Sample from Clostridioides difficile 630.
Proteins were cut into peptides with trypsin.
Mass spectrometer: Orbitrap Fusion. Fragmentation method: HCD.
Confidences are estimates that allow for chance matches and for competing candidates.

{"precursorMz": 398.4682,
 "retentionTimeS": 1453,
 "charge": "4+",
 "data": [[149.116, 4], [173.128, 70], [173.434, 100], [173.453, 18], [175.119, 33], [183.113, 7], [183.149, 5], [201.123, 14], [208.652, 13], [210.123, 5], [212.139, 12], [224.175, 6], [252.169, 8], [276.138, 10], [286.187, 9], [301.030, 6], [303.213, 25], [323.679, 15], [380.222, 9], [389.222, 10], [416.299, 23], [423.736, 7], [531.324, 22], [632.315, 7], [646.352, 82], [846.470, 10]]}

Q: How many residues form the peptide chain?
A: Residue count: 13.

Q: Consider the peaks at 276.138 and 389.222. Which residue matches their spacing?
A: The residue mass of leucine or isoleucine (L/I) is 113.084, which matches the gap of 113.084.

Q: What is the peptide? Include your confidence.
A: {"M[+15.9949]KIENLSIDDIKR": 0.99}

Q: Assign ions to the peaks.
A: 173.128: internal LS-CO | 175.119: y1 | 183.113: internal LS-H2O | 201.123: internal LS | 208.652: y3²⁺ | 212.139: b2-CH4SO | 276.138: b2 | 286.187: y2-NH3 | 303.213: y2 | 323.679: y5²⁺ | 380.222: y6²⁺ | 389.222: b3 | 416.299: y3 | 423.736: y7²⁺ | 531.324: y4 | 632.315: b5 | 646.352: y5 | 846.470: y7

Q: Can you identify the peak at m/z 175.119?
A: The m/z 175.119 peak is y1, meaning the last residue (R), charge 1+.